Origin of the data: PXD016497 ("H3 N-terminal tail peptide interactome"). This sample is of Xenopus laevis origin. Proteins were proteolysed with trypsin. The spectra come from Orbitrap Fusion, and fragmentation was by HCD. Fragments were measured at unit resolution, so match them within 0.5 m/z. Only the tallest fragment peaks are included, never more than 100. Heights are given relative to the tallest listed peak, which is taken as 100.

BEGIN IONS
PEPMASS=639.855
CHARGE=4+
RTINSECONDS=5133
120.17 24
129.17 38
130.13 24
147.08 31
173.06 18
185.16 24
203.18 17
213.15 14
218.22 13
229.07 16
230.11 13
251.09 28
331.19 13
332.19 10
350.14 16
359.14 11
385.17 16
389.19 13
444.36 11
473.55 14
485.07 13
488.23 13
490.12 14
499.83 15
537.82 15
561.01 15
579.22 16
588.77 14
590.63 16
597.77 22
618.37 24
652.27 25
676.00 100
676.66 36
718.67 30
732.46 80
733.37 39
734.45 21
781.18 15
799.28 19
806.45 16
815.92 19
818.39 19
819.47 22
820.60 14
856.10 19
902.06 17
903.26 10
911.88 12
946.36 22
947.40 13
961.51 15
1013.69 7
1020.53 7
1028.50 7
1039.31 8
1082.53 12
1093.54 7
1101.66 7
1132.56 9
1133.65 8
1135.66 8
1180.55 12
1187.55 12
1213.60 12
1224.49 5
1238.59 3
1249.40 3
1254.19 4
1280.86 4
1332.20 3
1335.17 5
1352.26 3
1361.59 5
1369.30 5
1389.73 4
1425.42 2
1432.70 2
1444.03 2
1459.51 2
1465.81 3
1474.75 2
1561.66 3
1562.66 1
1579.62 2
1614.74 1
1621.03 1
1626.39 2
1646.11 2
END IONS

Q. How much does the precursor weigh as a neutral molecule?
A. It is 2555.391 Da, since (m/z − 1.00728) × 4 gives that value.

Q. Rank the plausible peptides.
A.
  HLVMKDVRSAVNLFQEASSLLAK	99%

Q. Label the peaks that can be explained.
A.
imm. F	120.17
y(1)-H2O	129.17
y(1)	147.08
y(2)	218.22
b(2)	251.09
y(3)	331.19
b(3)	350.14
y(4)	444.36
b(14)^3	537.82
y(6)	618.37
b(12)^2	676.00
b(13)^2	732.46
y(8)	818.39
y(9)	946.36
y(9) 13C	947.40
b(18)^2	1013.69
y(10)	1093.54